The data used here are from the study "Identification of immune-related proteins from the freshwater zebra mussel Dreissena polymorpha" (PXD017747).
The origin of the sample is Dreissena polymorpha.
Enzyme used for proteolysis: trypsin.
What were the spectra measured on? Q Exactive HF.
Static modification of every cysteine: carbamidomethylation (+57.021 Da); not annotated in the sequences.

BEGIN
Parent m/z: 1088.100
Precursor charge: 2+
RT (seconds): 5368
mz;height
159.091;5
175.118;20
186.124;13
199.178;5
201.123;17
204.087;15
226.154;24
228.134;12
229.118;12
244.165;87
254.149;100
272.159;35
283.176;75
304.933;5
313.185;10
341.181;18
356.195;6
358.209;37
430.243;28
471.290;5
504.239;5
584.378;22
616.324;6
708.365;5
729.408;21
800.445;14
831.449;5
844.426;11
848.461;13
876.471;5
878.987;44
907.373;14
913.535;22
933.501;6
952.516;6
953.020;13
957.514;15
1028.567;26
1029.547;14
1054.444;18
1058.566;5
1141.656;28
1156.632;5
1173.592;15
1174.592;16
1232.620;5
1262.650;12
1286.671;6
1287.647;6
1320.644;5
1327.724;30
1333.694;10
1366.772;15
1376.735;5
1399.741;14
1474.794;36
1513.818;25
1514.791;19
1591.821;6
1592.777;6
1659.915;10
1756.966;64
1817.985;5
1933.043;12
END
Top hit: GTIFPGKFWLDITDLLNPK
Assignment confidence: 50%
Runners-up: GTIFPGKFWIDITDLLNPK, 50%
Observed mass: 2174.185 Da
Annotated peaks for the leading candidate:
b3-18 254.149
y2 244.165
internal PGK 283.176
y15 1756.966
y15^2 878.987
y3 358.209
y12 1474.794
b3 272.159
y11 1327.724
internal FPGK 430.243
y10 1141.656
y9 1028.567
y2-18 226.154
y5 584.378
y8 913.535
internal PGKFWL 729.408
y3-17 341.181
internal LD-28 201.123
b17-18^2 957.514
y7 800.445
y16^2 13C 953.020
internal GK 186.124
b8 848.461
b11 1262.650
internal LD 229.118
internal LN 228.134
b15-17^2 844.426
y14 1659.915
y16^2 952.516
b14 1591.821
internal PGKFW 616.324
imm W 159.091
y4 471.290
b16 1817.985
b8-17 831.449